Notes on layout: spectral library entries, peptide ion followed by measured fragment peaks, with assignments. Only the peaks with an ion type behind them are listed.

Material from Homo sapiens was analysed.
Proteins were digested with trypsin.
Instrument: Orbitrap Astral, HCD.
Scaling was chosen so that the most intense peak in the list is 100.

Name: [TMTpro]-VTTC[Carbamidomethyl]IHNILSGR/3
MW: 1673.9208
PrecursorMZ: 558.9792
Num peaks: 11
110.071 100 Imm-H
404.288 17 b1
432.257 36 y4
545.344 26 y5
565.797 27 b7²⁺
622.340 18 b8²⁺
659.381 48 y6
766.410 42 b4
796.444 27 y7
909.525 44 y8
1271.643 10 y11
Confidence: 0.99